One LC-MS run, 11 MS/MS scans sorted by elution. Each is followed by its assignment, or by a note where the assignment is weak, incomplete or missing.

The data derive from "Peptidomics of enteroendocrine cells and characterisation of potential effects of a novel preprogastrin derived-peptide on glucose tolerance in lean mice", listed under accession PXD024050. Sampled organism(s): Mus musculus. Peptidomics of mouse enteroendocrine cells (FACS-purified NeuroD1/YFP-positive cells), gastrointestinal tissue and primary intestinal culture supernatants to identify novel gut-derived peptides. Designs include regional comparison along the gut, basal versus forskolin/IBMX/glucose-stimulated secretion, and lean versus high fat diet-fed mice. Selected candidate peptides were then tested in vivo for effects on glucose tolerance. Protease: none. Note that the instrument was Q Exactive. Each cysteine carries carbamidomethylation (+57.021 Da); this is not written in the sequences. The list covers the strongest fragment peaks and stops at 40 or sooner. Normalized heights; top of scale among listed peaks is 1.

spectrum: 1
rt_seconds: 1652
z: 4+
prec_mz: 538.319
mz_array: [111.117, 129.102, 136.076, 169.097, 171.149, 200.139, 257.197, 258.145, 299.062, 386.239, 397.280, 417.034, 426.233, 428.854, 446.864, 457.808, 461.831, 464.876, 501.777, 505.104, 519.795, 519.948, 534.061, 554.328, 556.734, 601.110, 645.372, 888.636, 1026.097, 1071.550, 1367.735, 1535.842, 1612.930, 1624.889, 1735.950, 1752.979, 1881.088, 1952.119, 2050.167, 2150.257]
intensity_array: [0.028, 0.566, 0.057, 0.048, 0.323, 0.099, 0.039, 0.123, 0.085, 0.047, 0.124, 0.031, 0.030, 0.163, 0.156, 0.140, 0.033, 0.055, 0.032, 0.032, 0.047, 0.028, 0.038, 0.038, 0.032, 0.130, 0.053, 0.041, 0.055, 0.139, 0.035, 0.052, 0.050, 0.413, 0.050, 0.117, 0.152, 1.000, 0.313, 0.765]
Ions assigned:
| m/z | ion |
|---|---|
| 169.097 | int(PA) |
| 171.149 | a2 |
| 200.139 | int(AK) |
| 257.197 | int(KK) |
| 258.145 | y3 |
| 386.239 | y4 |
| 426.233 | int(KPAE) |
| 534.061 | parent-NH3(4+) |
| 554.328 | int(PAEKK) |
| 1026.097 | y19(2+) |
| 1624.889 | y15 |
| 1735.950 | y16-NH3 |
| 1752.979 | y16 |
| 1881.088 | y17 |
| 1952.119 | y18 |
| 2150.257 | parent |
Rank 1: VVAKKPAEKKPTTEEKKPAA (fairly confident, 90%)
Modifications: none
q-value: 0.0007

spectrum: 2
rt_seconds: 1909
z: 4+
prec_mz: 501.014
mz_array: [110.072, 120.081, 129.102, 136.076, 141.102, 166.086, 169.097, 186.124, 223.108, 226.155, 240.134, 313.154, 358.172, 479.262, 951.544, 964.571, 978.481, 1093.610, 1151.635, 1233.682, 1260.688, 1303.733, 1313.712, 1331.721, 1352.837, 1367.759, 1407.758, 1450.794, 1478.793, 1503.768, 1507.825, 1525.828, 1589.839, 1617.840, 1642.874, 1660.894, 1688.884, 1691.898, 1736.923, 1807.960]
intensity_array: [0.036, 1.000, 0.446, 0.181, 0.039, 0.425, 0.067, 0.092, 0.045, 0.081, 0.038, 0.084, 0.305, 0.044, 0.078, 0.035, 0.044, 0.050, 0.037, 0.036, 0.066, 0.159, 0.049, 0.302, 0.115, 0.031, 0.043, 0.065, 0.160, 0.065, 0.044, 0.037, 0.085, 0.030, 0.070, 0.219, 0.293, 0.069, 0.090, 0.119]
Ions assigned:
| m/z | ion |
|---|---|
| 120.081 | immonium F |
| 136.076 | immonium Y |
| 166.086 | y1 |
| 169.097 | b2-NH3 |
| 186.124 | b2 |
| 226.155 | int(PK) |
| 313.154 | y2 |
| 358.172 | b4 |
| 964.571 | b9 |
| 1367.759 | b13 |
| 1617.840 | b15 |
| 1660.894 | a16 |
| 1688.884 | b16 |
Rank 1: GKGDPKKPRGKMSSYAFF (fairly confident, 90%)
Modifications: none
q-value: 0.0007

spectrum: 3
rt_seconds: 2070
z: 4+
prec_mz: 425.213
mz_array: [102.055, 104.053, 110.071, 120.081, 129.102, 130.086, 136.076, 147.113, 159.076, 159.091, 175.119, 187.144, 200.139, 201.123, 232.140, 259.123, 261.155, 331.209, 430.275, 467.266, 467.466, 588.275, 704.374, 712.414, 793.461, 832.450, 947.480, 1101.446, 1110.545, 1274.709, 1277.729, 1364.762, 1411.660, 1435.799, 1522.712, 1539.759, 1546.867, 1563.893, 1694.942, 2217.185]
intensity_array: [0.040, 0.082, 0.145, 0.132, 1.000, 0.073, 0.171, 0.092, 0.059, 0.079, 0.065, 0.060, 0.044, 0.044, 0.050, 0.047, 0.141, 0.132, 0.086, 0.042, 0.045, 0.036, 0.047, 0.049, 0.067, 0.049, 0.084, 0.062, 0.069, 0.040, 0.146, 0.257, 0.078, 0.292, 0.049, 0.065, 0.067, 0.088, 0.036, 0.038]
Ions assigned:
| m/z | ion |
|---|---|
| 102.055 | immonium E |
| 129.102 | y1-H2O |
| 130.086 | y1-NH3 |
| 136.076 | immonium Y |
| 147.113 | y1 |
| 159.076 | b2 |
| 159.091 | immonium W |
| 588.275 | b5 |
| 704.374 | y5 |
| 947.480 | y7 |
| 1110.545 | y8 |
| 1411.660 | y10 |
| 1522.712 | y11-NH3 |
| 1539.759 | y11 |
Rank 1: SAKWDYDKNEWKK (confident, 99%)
Modifications: none
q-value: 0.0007

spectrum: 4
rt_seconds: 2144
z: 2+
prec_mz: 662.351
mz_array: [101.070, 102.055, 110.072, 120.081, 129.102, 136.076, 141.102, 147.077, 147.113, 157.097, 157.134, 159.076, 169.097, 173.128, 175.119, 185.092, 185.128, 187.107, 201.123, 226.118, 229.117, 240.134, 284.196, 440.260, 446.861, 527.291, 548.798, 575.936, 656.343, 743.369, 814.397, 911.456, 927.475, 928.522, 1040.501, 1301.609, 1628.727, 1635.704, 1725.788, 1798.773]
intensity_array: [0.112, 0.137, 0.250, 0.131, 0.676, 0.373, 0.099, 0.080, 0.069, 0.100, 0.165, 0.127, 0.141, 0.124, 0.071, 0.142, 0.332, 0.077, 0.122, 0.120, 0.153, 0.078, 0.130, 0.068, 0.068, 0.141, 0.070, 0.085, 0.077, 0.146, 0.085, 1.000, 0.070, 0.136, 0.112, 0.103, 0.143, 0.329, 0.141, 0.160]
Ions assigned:
| m/z | ion |
|---|---|
| 102.055 | immonium E |
| 157.134 | a2 |
| 169.097 | y2-H2O |
| 185.128 | b2 |
| 187.107 | y2 |
| 284.196 | b3 |
| 440.260 | y4 |
| 527.291 | y5 |
| 656.343 | y6 |
| 743.369 | y7 |
| 814.397 | y8 |
| 911.456 | y9 |
| 1040.501 | y10 |
Rank 1: ALVEPASESPRPA (confident, 99%)
Modifications: none
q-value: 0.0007

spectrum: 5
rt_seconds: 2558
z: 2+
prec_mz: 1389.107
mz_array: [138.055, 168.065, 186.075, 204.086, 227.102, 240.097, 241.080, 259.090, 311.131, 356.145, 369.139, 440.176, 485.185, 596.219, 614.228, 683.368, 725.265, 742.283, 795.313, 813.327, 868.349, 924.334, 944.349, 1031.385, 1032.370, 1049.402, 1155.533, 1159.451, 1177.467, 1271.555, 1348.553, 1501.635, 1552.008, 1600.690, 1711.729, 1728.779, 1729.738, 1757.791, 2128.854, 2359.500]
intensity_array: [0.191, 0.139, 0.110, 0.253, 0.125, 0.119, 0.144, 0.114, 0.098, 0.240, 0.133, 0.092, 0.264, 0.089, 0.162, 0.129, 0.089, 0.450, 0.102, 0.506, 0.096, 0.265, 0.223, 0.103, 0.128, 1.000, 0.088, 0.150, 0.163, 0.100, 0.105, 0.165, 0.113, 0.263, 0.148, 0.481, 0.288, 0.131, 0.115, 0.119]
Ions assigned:
| m/z | ion |
|---|---|
| 356.145 | int(PEE) |
| 485.185 | int(PEEE) |
| 614.228 | int(PEEEE) |
| 683.368 | b6 |
| 742.283 | int(PEEEEQ) |
| 1031.385 | y9-H2O |
| 1032.370 | y9-NH3 |
| 1049.402 | y9 |
| 1159.451 | y10-H2O |
| 1177.467 | y10 |
| 1728.779 | b15 |
Rank 1: DPIQKTDEETNTEVQPEEEEQAMS (tentative, 60%); none of these (tentative, 40%)

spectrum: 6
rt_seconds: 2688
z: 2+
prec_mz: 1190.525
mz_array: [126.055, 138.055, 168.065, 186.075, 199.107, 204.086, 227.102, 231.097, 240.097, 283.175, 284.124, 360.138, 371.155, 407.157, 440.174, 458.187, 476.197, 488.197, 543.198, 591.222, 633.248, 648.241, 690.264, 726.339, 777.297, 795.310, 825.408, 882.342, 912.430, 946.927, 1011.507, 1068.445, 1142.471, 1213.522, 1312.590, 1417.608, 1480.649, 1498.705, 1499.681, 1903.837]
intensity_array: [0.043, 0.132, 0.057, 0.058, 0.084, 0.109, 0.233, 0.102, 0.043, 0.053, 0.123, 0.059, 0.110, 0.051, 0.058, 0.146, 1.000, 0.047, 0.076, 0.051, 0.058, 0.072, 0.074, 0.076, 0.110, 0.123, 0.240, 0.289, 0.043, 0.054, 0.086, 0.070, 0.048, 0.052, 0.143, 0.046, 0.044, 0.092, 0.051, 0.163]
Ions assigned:
| m/z | ion |
|---|---|
| 199.107 | int(PE-CO) |
| 227.102 | int(PE) |
| 231.097 | b2 |
| 283.175 | int(PGK) |
| 284.124 | int(PEG) |
| 360.138 | b3 |
| 371.155 | int(PEGS) |
| 458.187 | y5-H2O |
| 476.197 | y5 |
| 488.197 | b4 |
| 591.222 | y6 |
| 648.241 | y7 |
| 777.297 | y8-H2O |
| 795.310 | y8 |
| 882.342 | y9 |
| 946.927 | y19(2+) |
| 1068.445 | y11 |
| 1142.471 | b10 |
| 1213.522 | b11 |
| 1312.590 | b12 |
| 1498.705 | b14 |
Rank 1: TEEQPGKEDQAVSVSFGDPEGSS (fairly confident, 90%)
Modifications: none
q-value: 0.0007

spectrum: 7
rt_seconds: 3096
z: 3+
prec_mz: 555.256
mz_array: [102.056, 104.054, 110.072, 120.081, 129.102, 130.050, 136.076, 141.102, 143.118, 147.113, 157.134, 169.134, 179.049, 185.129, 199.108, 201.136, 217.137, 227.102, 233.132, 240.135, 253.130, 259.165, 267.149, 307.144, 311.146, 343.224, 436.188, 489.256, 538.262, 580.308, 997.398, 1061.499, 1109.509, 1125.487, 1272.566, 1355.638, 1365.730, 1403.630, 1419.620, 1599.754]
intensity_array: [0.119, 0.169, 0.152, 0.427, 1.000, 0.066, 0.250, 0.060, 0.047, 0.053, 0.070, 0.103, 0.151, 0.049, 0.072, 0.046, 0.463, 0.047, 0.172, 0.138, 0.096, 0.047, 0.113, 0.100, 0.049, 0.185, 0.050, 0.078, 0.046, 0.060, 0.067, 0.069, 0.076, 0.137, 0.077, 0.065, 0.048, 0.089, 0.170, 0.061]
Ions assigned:
| m/z | ion |
|---|---|
| 102.056 | immonium E |
| 104.054 | immonium M |
| 120.081 | immonium F |
| 179.049 | y1 |
| 217.137 | a2 |
| 307.144 | y2 |
| 436.188 | y3 |
| 997.398 | y8 |
| 1061.499 | y9-CH4SO |
| 1125.487 | y9 |
| 1272.566 | y10 |
| 1355.638 | y11-CH4SO |
| 1419.620 | y11 |
Rank 1: MIFFKDGLEM[Oxidation]EKC (confident, 99%)
Modifications: oxidation on M10

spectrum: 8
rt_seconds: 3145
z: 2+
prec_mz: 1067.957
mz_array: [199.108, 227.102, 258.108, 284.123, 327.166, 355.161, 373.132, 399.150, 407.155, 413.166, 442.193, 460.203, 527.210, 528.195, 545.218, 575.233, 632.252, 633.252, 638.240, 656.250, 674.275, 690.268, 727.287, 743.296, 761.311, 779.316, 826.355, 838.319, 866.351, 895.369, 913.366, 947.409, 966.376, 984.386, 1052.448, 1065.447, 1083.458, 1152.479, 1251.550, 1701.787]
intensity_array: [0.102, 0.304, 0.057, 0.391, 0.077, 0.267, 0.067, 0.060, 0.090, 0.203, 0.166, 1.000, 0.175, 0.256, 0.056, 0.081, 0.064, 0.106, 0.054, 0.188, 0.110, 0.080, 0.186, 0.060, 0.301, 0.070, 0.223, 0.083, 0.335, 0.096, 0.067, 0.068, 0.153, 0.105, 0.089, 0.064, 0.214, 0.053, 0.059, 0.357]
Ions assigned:
| m/z | ion |
|---|---|
| 199.108 | int(PE-CO) |
| 227.102 | int(PE) |
| 258.108 | b2 |
| 284.123 | int(PGE) |
| 327.166 | a3 |
| 355.161 | b3 |
| 373.132 | int(EDQ) |
| 399.150 | int(GDPE) |
| 407.155 | int(SFGD) |
| 413.166 | int(PGEE) |
| 442.193 | y5-H2O |
| 460.203 | y5 |
| 528.195 | int(PGEED) |
| 575.233 | y6 |
| 632.252 | y7 |
| 656.250 | int(PGEEDQ) |
| 761.311 | y8-H2O |
| 779.316 | y8 |
| 866.351 | y9 |
| 947.409 | y10-H2O |
| 966.376 | b9-H2O |
| 984.386 | b9 |
| 1052.448 | y11 |
| 1065.447 | b10-H2O |
| 1083.458 | b10 |
| 1152.479 | b11-H2O |
| 1251.550 | b12-H2O |
Rank 1: EQPGEEDQAVSVSFGDPEGAS (leaning, 75%); EQPGEDEQAVSVSFGDPEGAS (doubtful, 10%); EQPGEEDQAVSVSFGDPEGSA (doubtful, 10%)

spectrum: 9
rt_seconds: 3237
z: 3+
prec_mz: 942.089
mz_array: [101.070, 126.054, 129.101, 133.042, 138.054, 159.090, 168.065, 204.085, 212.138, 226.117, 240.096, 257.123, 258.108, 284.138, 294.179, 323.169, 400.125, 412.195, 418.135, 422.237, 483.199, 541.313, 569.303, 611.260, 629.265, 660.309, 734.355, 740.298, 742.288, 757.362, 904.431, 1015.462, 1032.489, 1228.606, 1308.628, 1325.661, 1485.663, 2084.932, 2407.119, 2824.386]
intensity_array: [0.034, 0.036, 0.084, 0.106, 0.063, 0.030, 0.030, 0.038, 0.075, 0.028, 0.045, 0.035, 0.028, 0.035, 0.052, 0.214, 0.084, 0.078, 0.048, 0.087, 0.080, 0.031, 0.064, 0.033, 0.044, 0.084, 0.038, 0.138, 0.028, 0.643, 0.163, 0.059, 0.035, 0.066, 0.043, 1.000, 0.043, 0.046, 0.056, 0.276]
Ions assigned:
| m/z | ion |
|---|---|
| 101.070 | immonium Q |
| 129.101 | y1-H2O |
| 133.042 | immonium C(cam) |
| 159.090 | immonium W |
| 226.117 | int(PQ) |
| 240.096 | b2-H2O |
| 257.123 | int(QQ) |
| 258.108 | b2 |
| 284.138 | int(PW) |
| 294.179 | int(PPV) |
| 323.169 | int(PPQ) |
| 400.125 | b3-H2O |
| 412.195 | int(QPW) |
| 418.135 | b3 |
| 422.237 | int(PPVQ) |
| 483.199 | int(QCPP) |
| 569.303 | int(PPVQF) |
| 611.260 | int(PPCQQ) |
| 660.309 | y5 |
| 734.355 | int(PPQPWQ) |
| 740.298 | b6 |
| 757.362 | y6 |
| 904.431 | y7 |
| 1015.462 | y8-NH3 |
| 1032.489 | y8 |
| 1228.606 | y10 |
| 1308.628 | y11-NH3 |
| 1325.661 | y11 |
| 2407.119 | y20 |
Rank 1: EQCPPQPWQSTCPPVQFPPCQQK (fairly confident, 90%)
Modifications: only the fixed ones
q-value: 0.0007

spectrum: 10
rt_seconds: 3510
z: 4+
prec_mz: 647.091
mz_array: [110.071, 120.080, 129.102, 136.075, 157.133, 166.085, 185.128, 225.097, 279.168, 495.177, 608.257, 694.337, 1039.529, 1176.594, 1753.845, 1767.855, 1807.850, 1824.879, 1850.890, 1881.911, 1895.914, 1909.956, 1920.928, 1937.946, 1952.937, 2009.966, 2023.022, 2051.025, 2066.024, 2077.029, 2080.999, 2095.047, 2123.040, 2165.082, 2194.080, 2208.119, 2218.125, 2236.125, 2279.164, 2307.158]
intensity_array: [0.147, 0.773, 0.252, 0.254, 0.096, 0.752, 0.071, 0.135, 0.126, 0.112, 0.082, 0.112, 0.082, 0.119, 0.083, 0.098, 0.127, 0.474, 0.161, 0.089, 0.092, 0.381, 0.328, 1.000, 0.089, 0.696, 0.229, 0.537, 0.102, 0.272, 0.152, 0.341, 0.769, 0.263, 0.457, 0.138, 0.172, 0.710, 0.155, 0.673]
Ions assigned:
| m/z | ion |
|---|---|
| 110.071 | immonium H |
| 120.080 | immonium F |
| 136.075 | immonium Y |
| 157.133 | int(AI-CO) |
| 166.085 | y1 |
| 185.128 | int(AI) |
| 225.097 | b2 |
| 279.168 | y2 |
| 1039.529 | b9 |
| 1176.594 | b10 |
| 1753.845 | b15 |
| 1807.850 | b16-NH3 |
| 1824.879 | b16 |
| 1909.956 | a17 |
| 1920.928 | b17-NH3 |
| 1937.946 | b17 |
| 2051.025 | b18 |
| 2208.119 | a21 |
| 2218.125 | b21-H2O |
| 2236.125 | b21 |
| 2279.164 | a22 |
| 2307.158 | b22 |
Rank 1: SHQKRAPSFHDKYGNAILAGGAIF (fairly confident, 90%)
Modifications: none
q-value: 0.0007

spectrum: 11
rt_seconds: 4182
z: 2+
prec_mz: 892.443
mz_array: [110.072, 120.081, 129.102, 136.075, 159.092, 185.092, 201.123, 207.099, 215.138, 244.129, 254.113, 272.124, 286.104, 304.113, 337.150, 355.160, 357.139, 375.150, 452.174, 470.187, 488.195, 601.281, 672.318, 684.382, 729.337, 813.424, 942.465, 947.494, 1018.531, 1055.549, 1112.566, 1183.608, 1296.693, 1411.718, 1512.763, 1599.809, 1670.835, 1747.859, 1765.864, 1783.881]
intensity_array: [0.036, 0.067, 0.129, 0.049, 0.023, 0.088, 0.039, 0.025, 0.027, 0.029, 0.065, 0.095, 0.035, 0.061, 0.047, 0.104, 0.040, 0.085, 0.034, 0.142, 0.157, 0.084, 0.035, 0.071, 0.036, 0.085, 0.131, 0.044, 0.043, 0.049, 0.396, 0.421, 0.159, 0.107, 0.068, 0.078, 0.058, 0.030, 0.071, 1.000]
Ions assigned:
| m/z | ion |
|---|---|
| 120.081 | immonium F |
| 185.092 | b2 |
| 244.129 | a3 |
| 254.113 | b3-H2O |
| 272.124 | b3 |
| 286.104 | int(STD-H2O) |
| 304.113 | int(STD) |
| 355.160 | b4-H2O |
| 375.150 | int(ASTD) |
| 470.187 | b5-H2O |
| 488.195 | b5 |
| 601.281 | b6 |
| 672.318 | b7 |
| 684.382 | y5 |
| 729.337 | b8 |
| 813.424 | y6 |
| 942.465 | y7 |
| 1055.549 | y8 |
| 1112.566 | y9 |
| 1183.608 | y10 |
| 1296.693 | y11 |
| 1411.718 | y12 |
| 1512.763 | y13 |
| 1599.809 | y14 |
| 1670.835 | y15 |
| 1783.881 | parent |
Rank 1: [Acetyl]-AASTDIAGLEESFRKF (confident, 99%)
Modifications: acetylation on the N-terminus
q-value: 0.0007